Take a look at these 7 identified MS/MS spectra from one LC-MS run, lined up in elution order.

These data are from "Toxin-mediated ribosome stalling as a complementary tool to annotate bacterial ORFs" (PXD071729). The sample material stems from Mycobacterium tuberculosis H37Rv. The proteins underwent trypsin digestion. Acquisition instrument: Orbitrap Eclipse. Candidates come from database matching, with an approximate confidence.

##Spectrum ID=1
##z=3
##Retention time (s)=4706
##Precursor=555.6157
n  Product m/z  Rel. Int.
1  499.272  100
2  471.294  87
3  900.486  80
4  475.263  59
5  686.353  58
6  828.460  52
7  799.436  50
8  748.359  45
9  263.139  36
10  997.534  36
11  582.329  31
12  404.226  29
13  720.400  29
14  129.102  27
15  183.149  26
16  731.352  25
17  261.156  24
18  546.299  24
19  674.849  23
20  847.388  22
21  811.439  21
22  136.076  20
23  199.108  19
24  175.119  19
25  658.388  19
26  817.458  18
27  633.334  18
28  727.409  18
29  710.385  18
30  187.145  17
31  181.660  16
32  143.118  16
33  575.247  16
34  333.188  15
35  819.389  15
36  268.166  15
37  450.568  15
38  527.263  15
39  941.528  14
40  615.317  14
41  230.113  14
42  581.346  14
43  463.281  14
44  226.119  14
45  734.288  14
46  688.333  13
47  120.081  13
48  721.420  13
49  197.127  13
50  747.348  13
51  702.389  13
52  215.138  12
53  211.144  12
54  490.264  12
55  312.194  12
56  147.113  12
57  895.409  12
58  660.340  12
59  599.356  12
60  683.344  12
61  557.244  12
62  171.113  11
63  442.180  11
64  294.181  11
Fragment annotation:
y1 +K	147.113
y3 +GG	261.156
y5 +PL	471.294
y6 +Q	599.356
y7 +Q	727.409
y8 +T	828.460
y1-H2O	129.102
y6-NH3	582.329
y7-NH3	710.385
y8-NH3	811.439
b6-H2O	575.247
PLG internal	268.166
imm. Y	136.076
Best hit: STGPYSMITQQPLGGK
Reliability: fairly confident
PTMs: none | Precursor error: +0.8 ppm | Matched intensity: 23% | Protein match: DNA-directed RNA polymerase subunit beta (rpoB, P9WGY9) | Residues the ladder does not order: S1-I8, P12-L13
Probably co-isolated: GILLHADPVDSAAATGR, 3+, precursor 555.30. Ions: b2 171.113, y1 175.119, y3 333.188, y4 404.226, y5 475.263, y6 546.299, y7 633.334, b7 720.400, y8 748.359, b8 817.458

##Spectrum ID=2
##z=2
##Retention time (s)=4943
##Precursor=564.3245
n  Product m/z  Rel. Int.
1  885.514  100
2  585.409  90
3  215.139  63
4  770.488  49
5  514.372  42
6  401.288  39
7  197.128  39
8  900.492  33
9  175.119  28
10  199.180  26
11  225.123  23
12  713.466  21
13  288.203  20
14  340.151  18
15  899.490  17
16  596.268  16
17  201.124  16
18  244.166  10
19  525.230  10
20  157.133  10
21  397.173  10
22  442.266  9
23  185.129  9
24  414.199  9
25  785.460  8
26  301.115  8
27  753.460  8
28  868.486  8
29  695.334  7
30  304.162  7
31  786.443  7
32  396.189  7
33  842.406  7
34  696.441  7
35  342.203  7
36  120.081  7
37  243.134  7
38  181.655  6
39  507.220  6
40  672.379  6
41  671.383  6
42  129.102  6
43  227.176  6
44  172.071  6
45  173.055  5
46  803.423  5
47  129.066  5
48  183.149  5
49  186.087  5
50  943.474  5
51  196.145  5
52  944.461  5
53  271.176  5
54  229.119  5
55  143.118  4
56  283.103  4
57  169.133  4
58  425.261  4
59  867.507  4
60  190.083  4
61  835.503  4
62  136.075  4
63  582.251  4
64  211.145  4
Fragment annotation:
y1 +R	175.119
y2 +L	288.203
y3 +L	401.288
y4 +L	514.372
y5 +A	585.409
y6 +Q	713.466
y7 +G	770.488
y8 +D	885.514
b2 +EL	243.134
y2-NH3	271.176
y6-NH3	696.441
y7-NH3	753.460
y8-H2O	867.507
y8-NH3	868.486
b2-H2O	225.123
b3-H2O	340.151
b4-H2O	397.173
b5-H2O	525.230
b6-H2O	596.268
a2	215.139
AL-CO internal	157.133
DG internal	173.055
AL internal	185.129
GQ internal	186.087
LL-CO internal	199.180
LD-CO internal	201.124
LL internal	227.176
LD internal	229.119
DGQ internal	301.115
LDGQ internal	414.199
Best hit: ELDGQALLLR
Reliability: confident
PTMs: none | Precursor error: -0.2 ppm | Matched intensity: 71% | Protein match: Probable enoyl-CoA hydratase EchA10 (Enoyl hydrase) (Unsaturated acyl-CoA hydratase) (Crotonase) (echA10, O06542) | Residues the ladder does not order: E1-L2

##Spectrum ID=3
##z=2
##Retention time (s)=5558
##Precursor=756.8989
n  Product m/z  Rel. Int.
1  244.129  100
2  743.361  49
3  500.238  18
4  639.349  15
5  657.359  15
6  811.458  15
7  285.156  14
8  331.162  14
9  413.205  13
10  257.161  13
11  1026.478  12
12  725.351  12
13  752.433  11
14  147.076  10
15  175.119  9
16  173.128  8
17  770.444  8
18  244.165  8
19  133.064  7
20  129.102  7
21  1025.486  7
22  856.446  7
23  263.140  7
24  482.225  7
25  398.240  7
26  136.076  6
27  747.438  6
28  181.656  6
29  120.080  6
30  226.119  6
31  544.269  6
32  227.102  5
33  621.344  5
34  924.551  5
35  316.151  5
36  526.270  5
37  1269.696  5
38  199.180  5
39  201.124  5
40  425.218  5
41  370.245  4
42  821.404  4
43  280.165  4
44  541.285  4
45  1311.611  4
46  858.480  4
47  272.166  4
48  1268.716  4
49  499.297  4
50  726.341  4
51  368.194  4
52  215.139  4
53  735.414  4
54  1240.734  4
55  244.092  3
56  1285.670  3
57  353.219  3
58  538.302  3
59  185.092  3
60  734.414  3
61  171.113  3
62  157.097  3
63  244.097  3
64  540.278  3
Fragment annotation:
y1 +Q	147.076
y2 +P	244.129
y3 +S	331.162
y7	743.361
y8 +L	856.446
b4	285.156
b5 +I	398.240
b8 +TSA	657.359
b9 +L	770.444
y2-H2O	226.119
y2-NH3	227.102
y7-H2O	725.351
y7-NH3	726.341
b8-H2O	639.349
b9-H2O	752.433
a4	257.161
a5	370.245
GV-CO internal	129.102
GV internal	157.097
SL-CO internal	173.128
PS internal	185.092
SL internal	201.124
IT internal	215.139
SLD internal	316.151
PSLD internal	413.205
PSLDS internal	500.238
Best hit: AGGVITSALPSLDSPQ
Reliability: fairly confident
PTMs: none | Precursor error: +0.1 ppm | Matched intensity: 64% | Protein match: Prephenate dehydrogenase (tyrA, O69721) | Residues the ladder does not order: A1-V4, T6-A8, P10-D13

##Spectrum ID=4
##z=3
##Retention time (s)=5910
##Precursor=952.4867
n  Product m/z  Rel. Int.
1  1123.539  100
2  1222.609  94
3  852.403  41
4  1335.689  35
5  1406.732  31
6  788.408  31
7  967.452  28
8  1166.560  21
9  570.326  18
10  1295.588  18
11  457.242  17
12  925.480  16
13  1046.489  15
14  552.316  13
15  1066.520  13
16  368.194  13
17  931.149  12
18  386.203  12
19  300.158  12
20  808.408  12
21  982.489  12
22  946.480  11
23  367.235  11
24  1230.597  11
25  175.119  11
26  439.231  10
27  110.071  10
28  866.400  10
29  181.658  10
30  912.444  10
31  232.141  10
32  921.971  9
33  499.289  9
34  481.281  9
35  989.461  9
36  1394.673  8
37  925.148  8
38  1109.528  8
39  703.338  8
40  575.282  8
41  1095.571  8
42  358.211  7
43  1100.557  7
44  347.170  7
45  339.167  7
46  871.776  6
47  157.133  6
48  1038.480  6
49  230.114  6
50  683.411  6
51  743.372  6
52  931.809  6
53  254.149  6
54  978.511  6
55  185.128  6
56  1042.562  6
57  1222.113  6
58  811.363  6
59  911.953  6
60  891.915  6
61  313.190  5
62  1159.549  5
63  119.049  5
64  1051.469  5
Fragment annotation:
y1 +R	175.119
y8	852.403
y9 +H	989.461
y10 +G	1046.489
y12 +AL	1230.597
y17²⁺	808.408
y19²⁺ +NI	921.971
y20²⁺ +L	978.511
y21²⁺ +K	1042.562
y24²⁺ +DED	1222.113
y26³⁺ +GI	871.776
b3 +ELG	300.158
y8-CH4SO	788.408
y10-CH4SO	982.489
y11-CH4SO	1095.571
b19-NH3²⁺	925.480
parent-CH4SO³⁺	931.149
parent-H2O³⁺	946.480
TGA internal	230.114
GAIA internal	313.190
imm. H	110.071
Best hit: ELGIDEDKLNISGGAIALGHPFGM[Oxidation]TGAR
Reliability: fairly confident
PTMs: oxidation on M24 | Precursor error: +3.5 ppm | Matched intensity: 29% | Protein match: Probable beta-ketoacyl CoA thiolase FadA3 (fadA3, O53422) | Residues the ladder does not order: E1-L2, D5-D7, N10-I11, S12-I16, A17-L18, P21-A27
Probably co-isolated: IAGGSLAIVGVTYQLDDGR, 2+, precursor 953.01. Ions: b2 185.128, y2 232.141, y3 347.170, b5 386.203, b6 499.289, b7 570.326, y5 575.282, b8 683.411, y6 703.338, y7 866.400, y8 967.452, y9 1066.520, y10 1123.539, y11 1222.609, y12 1335.689, y13 1406.732

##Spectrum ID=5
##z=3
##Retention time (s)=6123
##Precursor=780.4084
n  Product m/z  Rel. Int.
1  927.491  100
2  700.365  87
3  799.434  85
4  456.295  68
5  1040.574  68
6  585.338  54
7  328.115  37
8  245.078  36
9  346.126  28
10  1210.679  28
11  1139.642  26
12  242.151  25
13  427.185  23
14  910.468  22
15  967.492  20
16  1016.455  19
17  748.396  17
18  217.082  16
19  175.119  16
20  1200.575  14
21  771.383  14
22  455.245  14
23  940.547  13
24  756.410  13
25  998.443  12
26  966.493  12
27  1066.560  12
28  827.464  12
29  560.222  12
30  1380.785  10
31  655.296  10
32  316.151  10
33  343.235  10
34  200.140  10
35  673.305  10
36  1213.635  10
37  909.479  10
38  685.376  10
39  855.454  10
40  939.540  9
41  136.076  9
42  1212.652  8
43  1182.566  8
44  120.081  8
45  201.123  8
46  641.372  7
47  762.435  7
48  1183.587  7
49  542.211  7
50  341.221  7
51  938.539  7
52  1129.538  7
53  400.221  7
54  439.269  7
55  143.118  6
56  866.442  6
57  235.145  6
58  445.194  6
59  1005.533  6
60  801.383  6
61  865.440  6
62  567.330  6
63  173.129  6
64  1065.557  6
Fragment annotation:
y1 +R	175.119
y4 +PAL	456.295
y5 +E	585.338
y6 +D	700.365
y7 +V	799.434
y7²⁺	400.221
y8 +Q	927.491
y9 +I	1040.574
y10 +V	1139.642
y11 +A	1210.679
y13 +GI	1380.785
b2 +DE	245.078
b3 +T	346.126
b4 +V	445.194
b5 +D	560.222
b6 +L	673.305
b10	1016.455
b11 +I	1129.538
b12 +A	1200.575
y4-NH3	439.269
y5-H2O	567.330
y8-H2O	909.479
y8-NH3	910.468
y8-H2O²⁺	455.245
b3-H2O	328.115
b4-H2O	427.185
b5-H2O	542.211
b6-H2O	655.296
b10-H2O	998.443
b12-H2O	1182.566
a2	217.082
TV-CO internal	173.129
TV internal	201.123
LQ internal	242.151
TVD internal	316.151
VIQ internal	341.221
Best hit: DETVDLQSAGIAVIQVDEPALR
Reliability: confident
PTMs: none | Precursor error: +0.7 ppm | Matched intensity: 77% | Protein match: 5-methyltetrahydropteroyltriglutamate--homocysteine methyltransferase (metE, P9WK07) | Residues the ladder does not order: D1-E2, Q7-A9, P19-L21

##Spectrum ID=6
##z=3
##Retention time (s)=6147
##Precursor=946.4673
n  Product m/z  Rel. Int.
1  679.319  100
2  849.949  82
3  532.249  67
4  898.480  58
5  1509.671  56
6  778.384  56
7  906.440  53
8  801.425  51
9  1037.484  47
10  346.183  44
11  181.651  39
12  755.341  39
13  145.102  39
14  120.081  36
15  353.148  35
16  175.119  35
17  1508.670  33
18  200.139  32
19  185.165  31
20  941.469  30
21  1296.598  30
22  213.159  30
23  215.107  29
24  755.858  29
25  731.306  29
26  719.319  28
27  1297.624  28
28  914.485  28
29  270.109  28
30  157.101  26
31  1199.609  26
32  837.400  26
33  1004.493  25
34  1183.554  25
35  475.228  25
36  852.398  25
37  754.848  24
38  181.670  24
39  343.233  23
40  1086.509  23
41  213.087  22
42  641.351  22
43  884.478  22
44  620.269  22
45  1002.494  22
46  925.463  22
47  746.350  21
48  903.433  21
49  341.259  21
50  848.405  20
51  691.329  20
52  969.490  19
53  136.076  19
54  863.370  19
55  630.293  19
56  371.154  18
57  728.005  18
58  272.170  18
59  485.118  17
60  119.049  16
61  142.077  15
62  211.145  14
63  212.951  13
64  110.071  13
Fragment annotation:
y1 +R	175.119
y4 +GGG	346.183
y5 +E	475.228
y6 +G	532.249
y7 +F	679.319
y8 +V	778.384
y9 +Q	906.440
y10 +M	1037.484
y13 +GTT	1296.598
y15 +PD	1508.670
y15²⁺	754.848
b2 +IV	213.159
b10	1002.494
b12-NH3	1199.609
a2	185.165
PDG internal	270.109
PDGT internal	371.154
imm. F	120.081
y15 iso1	1509.671
Best hit: IVGVVENM[Oxidation]SGLTLPDGTTMQVFGEGGGR
Reliability: fairly confident
PTMs: oxidation on M8 | Precursor error: +2.3 ppm | Matched intensity: 39% | Protein match: Iron-sulfur cluster carrier protein (mrp, P9WJN7) | Residues the ladder does not order: I1-V2, G3-G10, L11-L13, P14-D15, G16-T18

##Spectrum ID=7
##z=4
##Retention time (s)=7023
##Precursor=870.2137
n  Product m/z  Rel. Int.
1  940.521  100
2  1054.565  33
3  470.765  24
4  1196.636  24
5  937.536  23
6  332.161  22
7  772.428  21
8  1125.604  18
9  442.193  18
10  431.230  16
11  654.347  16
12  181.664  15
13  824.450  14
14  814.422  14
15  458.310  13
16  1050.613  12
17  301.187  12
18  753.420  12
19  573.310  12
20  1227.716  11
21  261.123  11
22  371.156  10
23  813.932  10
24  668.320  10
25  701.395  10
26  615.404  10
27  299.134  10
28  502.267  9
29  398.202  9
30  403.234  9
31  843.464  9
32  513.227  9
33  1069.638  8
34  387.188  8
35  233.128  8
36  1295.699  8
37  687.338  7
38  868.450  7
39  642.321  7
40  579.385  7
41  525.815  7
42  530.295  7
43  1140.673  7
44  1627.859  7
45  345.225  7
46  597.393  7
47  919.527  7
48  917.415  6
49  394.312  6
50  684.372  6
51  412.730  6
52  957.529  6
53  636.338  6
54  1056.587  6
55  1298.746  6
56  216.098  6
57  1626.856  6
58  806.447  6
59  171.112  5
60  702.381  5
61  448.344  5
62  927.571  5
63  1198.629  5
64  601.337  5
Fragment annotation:
y3 +GIR	345.225
y4 +L	458.310
y6 +QD	701.395
y7 +A	772.428
y8 +A	843.464
y9 +P	940.521
y9²⁺	470.765
y10 +N	1054.565
y11 +A	1125.604
y12 +A	1196.636
y13 +V	1295.699
y16 +PYA	1626.856
y16²⁺	813.932
b2 +LG	171.112
b4 +SE	387.188
b7 +PAV	654.347
b8 +V	753.420
b9 +A	824.450
b10 +L	937.536
b11 +I	1050.613
y6-NH3	684.372
b7-H2O	636.338
b9-H2O	806.447
b10-H2O	919.527
SQ internal	216.098
PY-CO internal	233.128
PY internal	261.123
PYA internal	332.161
GSEP internal	371.156
VPYA internal	431.230
PYAVA internal	502.267
y16 iso1	1627.859
Best hit: LGSEPAVVALIAEGESQTVPYAVAANPAAQDLGIR
Reliability: confident
PTMs: none | Precursor error: +3.0 ppm | Matched intensity: 65% | Protein match: Alanine--tRNA ligase (alaS, P9WFW7) | Residues the ladder does not order: L1-G2, S3-E4, P5-V7, A12-V19, P20-A22, Q30-D31, G33-R35